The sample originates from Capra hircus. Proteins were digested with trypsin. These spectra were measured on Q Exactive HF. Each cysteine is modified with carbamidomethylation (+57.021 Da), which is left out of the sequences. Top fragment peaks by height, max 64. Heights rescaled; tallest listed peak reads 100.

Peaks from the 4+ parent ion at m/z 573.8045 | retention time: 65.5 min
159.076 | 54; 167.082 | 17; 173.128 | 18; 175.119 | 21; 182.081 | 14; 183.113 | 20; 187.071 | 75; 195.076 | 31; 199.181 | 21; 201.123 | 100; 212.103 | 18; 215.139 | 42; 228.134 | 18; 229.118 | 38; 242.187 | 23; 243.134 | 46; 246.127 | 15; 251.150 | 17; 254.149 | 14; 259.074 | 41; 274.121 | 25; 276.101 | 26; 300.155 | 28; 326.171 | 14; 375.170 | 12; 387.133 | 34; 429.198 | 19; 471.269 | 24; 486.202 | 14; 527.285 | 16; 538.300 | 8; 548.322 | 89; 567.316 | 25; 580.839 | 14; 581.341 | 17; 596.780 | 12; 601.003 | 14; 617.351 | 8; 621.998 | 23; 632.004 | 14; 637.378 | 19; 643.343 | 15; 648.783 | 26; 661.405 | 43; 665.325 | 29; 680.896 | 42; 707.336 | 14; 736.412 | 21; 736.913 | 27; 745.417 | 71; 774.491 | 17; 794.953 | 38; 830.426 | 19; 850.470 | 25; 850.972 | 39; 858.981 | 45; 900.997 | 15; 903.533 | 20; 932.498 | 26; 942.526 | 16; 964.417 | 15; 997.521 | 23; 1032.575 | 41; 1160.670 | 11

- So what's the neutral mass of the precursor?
  Computed: 2291.189 Da. Method: (m/z − 1.00728) × 4.

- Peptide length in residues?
  Length: 19 residues.

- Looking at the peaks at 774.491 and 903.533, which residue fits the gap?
  A residue mass of 129.043, that of glutamate (E), matches the observed gap of 129.042.

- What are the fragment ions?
  - 159.076: a2
- 173.128: int. SL-CO
- 183.113: int. SL-H2O
- 187.071: b2
- 201.123: int. SL
- 215.139: int. LE-CO
- 228.134: int. QV
- 229.118: int. DL
- 242.187: int. LK
- 243.134: int. LE
- 246.127: int. IC-CO
- 274.121: int. IC
- 276.101: int. M(ox)Q
- 300.155: b3
- 375.170: int. M(ox)QV
- 429.198: b4
- 527.285: y17++++
- 548.322: y4
- 580.839: y9++
- 581.341: y9++ 13C
- 621.998: y15+++
- 637.378: y10++
- 661.405: y5
- 680.896: y11++
- 736.412: y12-H2O++
- 736.913: y12-H2O++ 13C
- 745.417: y12++
- 774.491: y6
- 794.953: y13++
- 850.470: y14-NH3++
- 850.972: y14-NH3++ 13C
- 858.981: y14++
- 903.533: y7
- 932.498: y15++
- 1032.575: y8
- 1160.670: y9

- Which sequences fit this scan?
    ADLEM(ox)QVESLKEELICLKK, 0.99